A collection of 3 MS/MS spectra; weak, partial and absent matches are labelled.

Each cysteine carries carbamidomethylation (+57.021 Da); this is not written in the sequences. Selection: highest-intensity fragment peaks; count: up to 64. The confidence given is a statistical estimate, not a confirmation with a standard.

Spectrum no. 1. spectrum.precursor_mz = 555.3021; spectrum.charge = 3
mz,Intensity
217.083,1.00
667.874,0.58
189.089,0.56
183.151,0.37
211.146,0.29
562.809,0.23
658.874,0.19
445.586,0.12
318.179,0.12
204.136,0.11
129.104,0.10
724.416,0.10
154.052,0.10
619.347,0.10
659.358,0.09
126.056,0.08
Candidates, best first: {"SELPIVHRDWLNGK": "90%"}
Explained intensity: 96%; Specificity: one end was not made by the enzyme; Residues the ladder does not order: S1-E2, V6-L11, G13-K14
Fragment matches: 129.104 -> y1-H2O+; 183.151 -> internal-LP-CO; 189.089 -> a2+; 204.136 -> y2+; 211.146 -> internal-LP; 217.083 -> b2+; 318.179 -> y3+; 445.586 -> y11+++; 562.809 -> y9++; 619.347 -> y10++; 658.874 -> y11-H2O++; 659.358 -> y11-NH3++; 667.874 -> y11++; 724.416 -> y12++

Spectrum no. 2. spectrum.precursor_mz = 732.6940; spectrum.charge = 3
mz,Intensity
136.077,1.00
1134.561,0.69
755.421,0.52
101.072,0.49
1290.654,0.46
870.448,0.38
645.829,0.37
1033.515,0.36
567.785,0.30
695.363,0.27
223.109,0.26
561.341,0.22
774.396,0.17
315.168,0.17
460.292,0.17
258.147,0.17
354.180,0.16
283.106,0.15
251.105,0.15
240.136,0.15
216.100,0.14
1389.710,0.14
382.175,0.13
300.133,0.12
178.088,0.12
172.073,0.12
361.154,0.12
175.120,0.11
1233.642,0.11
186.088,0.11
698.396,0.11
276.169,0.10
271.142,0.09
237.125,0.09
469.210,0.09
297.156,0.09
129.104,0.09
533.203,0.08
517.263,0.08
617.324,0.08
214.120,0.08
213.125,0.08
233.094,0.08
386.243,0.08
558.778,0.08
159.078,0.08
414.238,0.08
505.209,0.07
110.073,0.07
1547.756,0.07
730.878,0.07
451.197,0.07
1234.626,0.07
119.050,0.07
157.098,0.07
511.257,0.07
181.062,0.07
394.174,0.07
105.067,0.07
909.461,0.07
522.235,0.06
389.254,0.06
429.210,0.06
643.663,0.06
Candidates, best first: no confident match

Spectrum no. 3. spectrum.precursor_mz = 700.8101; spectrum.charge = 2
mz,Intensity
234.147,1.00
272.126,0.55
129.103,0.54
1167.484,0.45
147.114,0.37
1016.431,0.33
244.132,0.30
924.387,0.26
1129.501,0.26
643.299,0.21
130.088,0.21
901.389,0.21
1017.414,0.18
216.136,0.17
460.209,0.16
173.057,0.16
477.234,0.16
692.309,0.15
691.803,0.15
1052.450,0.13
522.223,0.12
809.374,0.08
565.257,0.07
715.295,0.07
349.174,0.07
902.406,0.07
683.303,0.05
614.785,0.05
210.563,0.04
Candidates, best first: {"DGVLDSVTDQDSK plus a sodium ion in place of a proton (+21.982 Da), site not determined": "90%"}
Fragment matches: 129.103 -> y1-H2O+; 130.088 -> y1-NH3+; 147.114 -> y1+; 173.057 -> b2+; 216.136 -> y2-H2O+; 234.147 -> y2+; 244.132 -> a3+; 272.126 -> b3+; 349.174 -> y3+; 460.209 -> y4-NH3+; 477.234 -> y4+; 565.257 -> y10++; 614.785 -> y11++; 643.299 -> y12++; 691.803 -> precursor-H2O++; 692.309 -> precursor-NH3++; 715.295 -> y6+; 901.389 -> y8+; 924.387 -> b9+; 1016.431 -> y9+; 1052.450 -> b10+; 1129.501 -> y10+; 1167.484 -> b11+

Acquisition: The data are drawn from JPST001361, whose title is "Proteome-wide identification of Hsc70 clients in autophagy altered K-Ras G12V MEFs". Organism of origin: Mus musculus. The study identifies proteins bound to the chaperone Hsc70 in mouse embryonic fibroblasts carrying oncogenic K-Ras G12V, in cells with altered autophagy. Hsc70 complexes were co-immunoprecipitated and analysed by quantitative nano-LC-MS/MS. Four sample groups were each run in triplicate. Peptides were generated by digestion with trypsin. Analysis was carried out on Q Exactive.